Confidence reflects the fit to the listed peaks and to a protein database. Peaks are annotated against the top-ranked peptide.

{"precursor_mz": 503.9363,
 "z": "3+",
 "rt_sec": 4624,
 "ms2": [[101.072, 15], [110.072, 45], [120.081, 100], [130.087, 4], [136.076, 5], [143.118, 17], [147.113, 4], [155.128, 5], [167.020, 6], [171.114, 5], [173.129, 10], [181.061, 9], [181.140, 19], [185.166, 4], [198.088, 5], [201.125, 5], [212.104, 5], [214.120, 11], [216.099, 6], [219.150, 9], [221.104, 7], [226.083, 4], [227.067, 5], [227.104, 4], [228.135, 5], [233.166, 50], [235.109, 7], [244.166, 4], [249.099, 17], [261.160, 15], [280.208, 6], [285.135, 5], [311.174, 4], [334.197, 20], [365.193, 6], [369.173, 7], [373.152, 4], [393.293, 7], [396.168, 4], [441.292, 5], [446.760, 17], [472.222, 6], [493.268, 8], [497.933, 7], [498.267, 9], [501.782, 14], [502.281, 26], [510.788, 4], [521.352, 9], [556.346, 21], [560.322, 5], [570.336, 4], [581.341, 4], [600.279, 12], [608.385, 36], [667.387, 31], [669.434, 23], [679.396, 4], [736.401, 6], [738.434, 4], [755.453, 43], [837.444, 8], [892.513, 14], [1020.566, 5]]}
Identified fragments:
181.14 → y1+
280.21 → y2+
393.29 → y3+
521.35 → y4+
608.39 → y5+
755.45 → y6+
892.51 → y7+
446.76 → y7++
1020.57 → y8+
510.79 → y8++
560.32 → y9++
501.78 → y8-H2O++
502.28 → y8-NH3++
226.08 → b2-H2O+
227.07 → b2-NH3+
373.15 → b3-H2O+
472.22 → b4-H2O+
600.28 → b5-H2O+
369.17 → b6-H2O++
101.07 → a1+
216.10 → a2+
497.93 → prec-H2O+++
228.14 → internal-VQ
235.11 → internal-FS
285.14 → internal-HF
365.19 → internal-VQH
110.07 → imm H
120.08 → imm F
498.27 → prec-H2O+++ isotope
Call: QDFVQHFSQIVR[Label:13C(6)] (confidence 0.99)
Formula: C62[13C]6H102N20O19 | Monoisotopic mass: 1508.7831 Da | Mass error: +2.6 ppm | Intensity explained: 56% | Bond coverage: 9 of 11 | Protein match: Farnesyl pyrophosphate synthase (FDPS, P14324) | Location: 81-92 | Protein's organism: Homo sapiens | Order not fixed by the main ion series: Q1-F3

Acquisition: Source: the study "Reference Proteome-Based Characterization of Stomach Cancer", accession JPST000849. The sample is from Homo sapiens. Sample details: strain: SNU-16; material: cells; health: stomach cancer; fraction: fraction 6. The protein sample was treated with trypsin for digestion. Instrument: Q Exactive, HCD.